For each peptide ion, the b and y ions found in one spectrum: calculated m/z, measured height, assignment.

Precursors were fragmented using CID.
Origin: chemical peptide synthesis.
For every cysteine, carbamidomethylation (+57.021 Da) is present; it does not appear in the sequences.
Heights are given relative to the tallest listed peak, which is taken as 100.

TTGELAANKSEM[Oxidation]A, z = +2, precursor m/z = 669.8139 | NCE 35
203.103=2.0 b2
237.090=15.0 y2
348.155=3.0 y6++
366.133=6.0 y3
389.167=9.0 b4
453.165=9.0 y4
475.734=3.0 y9++
502.251=20.0 b5
540.255=2.0 y10++
551.772=5.0 b11++
568.766=18.0 y11++
573.288=26.0 b6
581.260=19.0 y5
619.290=4.0 y12++
625.290=100.0 b12++
644.325=16.0 b7
695.303=46.0 y6
758.368=7.0 b8
766.340=80.0 y7
837.377=78.0 y8
886.463=18.0 b9
950.461=30.0 y9
973.495=16.0 b10
1079.504=3.0 y10
1102.537=52.0 b11
1136.525=14.0 y11

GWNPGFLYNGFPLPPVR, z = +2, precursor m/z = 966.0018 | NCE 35
371.240=2.0 y3
468.293=33.0 y4
512.225=1.0 b5
581.377=1.0 y5
659.294=3.0 b6
678.430=30.0 y6
772.378=4.0 b7
787.430=100.0 y14++
825.498=7.0 y7
844.451=20.0 y15++
882.520=10.0 y8
935.441=7.0 b8
937.491=2.0 y16++
996.562=10.0 y9
1049.484=3.0 b9
1106.505=4.0 b10
1159.626=15.0 y10
1253.574=9.0 b11
1272.710=10.0 y11
1419.778=2.0 y12
1463.711=14.0 b13
1476.800=1.0 y13
1573.853=9.0 y14
1756.885=1.0 b16

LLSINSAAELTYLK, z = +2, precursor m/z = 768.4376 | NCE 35
227.175=5.0 b2
260.197=4.0 y2
314.207=8.0 b3
423.260=18.0 y3
427.292=4.0 b4
454.758=5.0 y8++
524.308=34.0 y4
541.334=6.0 b5
555.295=4.0 y10++
611.838=5.0 y11++
628.366=3.0 b6
637.392=22.0 y5
655.354=13.0 y12++
699.404=4.0 b7
711.896=8.0 y13++
837.472=58.0 y7
899.483=4.0 b9
908.509=40.0 y8
995.541=55.0 y9
1012.567=6.0 b10
1109.584=100.0 y10
1113.615=6.0 b11
1222.668=16.0 y11
1276.678=3.0 b12
1309.700=70.0 y12
1389.762=3.0 b13

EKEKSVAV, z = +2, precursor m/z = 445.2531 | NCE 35
189.123=18.9 y2
258.145=2.7 b2
351.195=5.4 b6++
375.224=5.4 y4
380.732=21.6 y7++
386.714=100.0 b7++
387.187=35.1 b3
503.319=10.8 y5
515.282=5.4 b4
632.361=29.7 y6
701.383=10.8 b6
772.420=16.2 b7

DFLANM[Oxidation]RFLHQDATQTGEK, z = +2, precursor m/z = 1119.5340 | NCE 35
434.225=11.4 y4
557.760=4.5 y10++
562.283=9.1 y5
614.302=2.3 y11++
631.311=2.3 b10++
663.331=18.2 y6
708.302=2.3 b6
734.368=75.0 y7
752.854=4.5 b12++
765.887=4.5 y13++
838.896=9.1 b14++
849.395=29.5 y8
864.403=9.1 b7
896.426=11.4 y15++
902.925=15.9 b15++
931.944=6.8 y16++
953.449=18.2 b16++
977.453=20.5 y9
981.960=9.1 b17++
988.486=40.9 y17++
1011.472=13.6 b8
1046.481=79.5 b18++
1062.021=100.0 y18++
1124.556=11.4 b9
1227.596=6.8 y11
1261.615=27.3 b10
1374.665=15.9 y12
1389.673=31.8 b11
1504.700=70.5 b12
1530.766=4.5 y13
1575.737=6.8 b13
1676.785=6.8 b14
1677.801=2.3 y14
1804.844=9.1 b15
1862.881=4.5 y16
1905.891=4.5 b16

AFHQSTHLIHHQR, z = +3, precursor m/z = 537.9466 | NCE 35
219.113=3.7 b2
289.151=14.8 y4++
303.178=7.4 y2
345.693=7.4 y5++
356.172=25.9 b3
402.235=22.2 y6++
405.188=14.8 b7++
440.236=33.3 y3
461.730=44.4 b8++
470.765=11.1 y7++
484.230=11.1 b4
518.272=22.2 b9++
521.289=14.8 y8++
564.805=48.1 y9++
571.262=3.7 b5
577.295=48.1 y4
586.802=11.1 b10++
628.834=59.3 y10++
655.331=7.4 b11++
672.310=3.7 b6
690.379=25.9 y5
697.363=100.0 y11++
719.360=7.4 b12++
770.898=3.7 y12++
803.464=7.4 y6
809.369=11.1 b7
922.453=7.4 b8
1035.537=7.4 b9

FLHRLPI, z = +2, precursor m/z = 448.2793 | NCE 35
229.155=20.0 y2
261.160=9.0 b2
318.203=100.0 y5++
334.206=4.0 b5++
342.239=7.0 y3
374.745=12.0 y6++
382.732=17.0 b6++
398.219=25.0 b3
498.340=14.0 y4
554.320=6.0 b4
635.399=43.0 y5
667.404=22.0 b5
748.483=1.0 y6
764.457=3.0 b6

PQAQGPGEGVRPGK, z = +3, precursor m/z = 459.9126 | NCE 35
226.119=21.0 b2
278.682=2.0 y5++
297.156=9.0 b3
301.187=9.0 y3
307.193=14.0 y6++
371.714=3.0 y7++
425.214=11.0 b4
448.751=24.0 y9++
477.262=18.0 y10++
482.236=10.0 b5
539.275=12.0 b11++
541.291=9.0 y11++
556.357=5.0 y5
576.810=100.0 y12++
613.378=29.0 y6
616.313=6.0 b13++
636.310=3.0 b7
640.839=16.0 y13++
742.421=4.0 y7
765.353=3.0 b8
799.442=6.0 y8
822.374=2.0 b9
953.516=3.0 y10

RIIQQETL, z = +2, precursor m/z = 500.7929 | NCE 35
233.150=18.0 y2
270.192=3.0 b2
362.192=6.0 y3
383.277=20.0 b3
384.722=9.0 b6++
435.246=100.0 b7++
490.251=12.0 y4
511.335=18.0 b4
618.309=14.0 y5
639.394=12.0 b5
731.393=3.0 y6
768.436=35.0 b6
869.484=29.0 b7

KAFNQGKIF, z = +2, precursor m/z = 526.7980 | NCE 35
200.139=4.5 b2
231.129=4.5 b4++
295.158=4.5 b5++
347.208=3.0 b3
407.265=3.0 y3
427.232=3.0 y7++
444.259=6.0 b8++
461.251=3.0 b4
462.751=6.0 y8++
464.287=11.9 y4
589.309=3.0 b5
592.345=6.0 y5
646.331=6.0 b6
706.388=20.9 y6
853.457=64.2 y7
924.494=100.0 y8

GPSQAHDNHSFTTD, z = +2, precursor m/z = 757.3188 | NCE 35
235.092=2.0 y2
336.140=7.0 y3
370.172=3.0 b4
441.209=3.0 b5
468.688=1.0 y8++
472.702=5.0 b9++
483.209=5.0 y4
516.218=12.0 b10++
537.218=1.0 y9++
570.241=5.0 y5
572.736=2.0 y10++
578.268=22.0 b6
589.752=70.0 b11++
636.766=6.0 y11++
640.276=100.0 b12++
680.282=13.0 y12++
690.800=93.0 b13++
693.295=31.0 b7
707.299=11.0 y6
728.808=8.0 y13++
807.338=11.0 b8
821.342=21.0 y7
936.369=14.0 y8
944.397=33.0 b9
1031.429=21.0 b10
1073.428=19.0 y9
1144.465=12.0 y10
1178.497=25.0 b11
1279.545=2.0 b12
1359.556=3.0 y12